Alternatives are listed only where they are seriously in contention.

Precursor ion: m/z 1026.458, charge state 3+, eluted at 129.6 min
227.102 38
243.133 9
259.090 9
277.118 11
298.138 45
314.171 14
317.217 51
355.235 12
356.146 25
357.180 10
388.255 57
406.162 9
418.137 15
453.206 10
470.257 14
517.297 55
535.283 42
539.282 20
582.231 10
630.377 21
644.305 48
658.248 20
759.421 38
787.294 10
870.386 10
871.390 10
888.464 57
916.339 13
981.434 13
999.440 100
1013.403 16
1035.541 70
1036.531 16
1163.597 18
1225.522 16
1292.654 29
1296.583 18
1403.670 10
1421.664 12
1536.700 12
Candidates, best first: {"ILQDC[+71.0371]PEEPEAMNDEEQFEEIEAIGK": "90%"}
Theoretical neutral mass: 3076.3529 Da
Intensity explained: 85%
Bond coverage: 18 of 25
Protein match: SEC14 domain and spectrin repeat-containing protein 1 (Sestd1, Q80UK0)
Location: 614-639
Organism: Mus musculus
Stretches of unproven order: I1-Q3, P6-E7, P9-E10, M12-N13, I24-K26
Ion assignments: [(227.102, "internal PE"), (243.133, "internal EI"), (259.090, "internal EE"), (277.118, "internal FE"), (298.138, "internal PEA"), (314.171, "internal IEA"), (317.217, "y3"), (355.235, "b3"), (356.146, "internal PEE"), (388.255, "y4"), (406.162, "internal FEE"), (418.137, "internal QDC[+71.0371]"), (470.257, "b4"), (517.297, "y5"), (630.377, "y6"), (644.305, "b5"), (658.248, "internal PEAMND"), (759.421, "y7"), (870.386, "b7"), (871.390, "b7 13C"), (888.464, "y8"), (981.434, "b8-18"), (999.440, "b8"), (1035.541, "y9"), (1163.597, "y10"), (1225.522, "b10"), (1292.654, "y11"), (1296.583, "b11"), (1403.670, "y12-18"), (1421.664, "y12"), (1536.700, "y13")]

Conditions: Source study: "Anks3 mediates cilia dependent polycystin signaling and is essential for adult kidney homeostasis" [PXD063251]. Taxonomy: Mus musculus. Experimental condition: strain: Pkd1 flox/flox; Pax8rtTA; TetOCre; material: primary kidney cell culture; extract: anti-Anks3 immunoprecipitate, 75 kDa gel band. Enzymatic digestion was performed using trypsin. The measurements were made on Q Exactive Plus.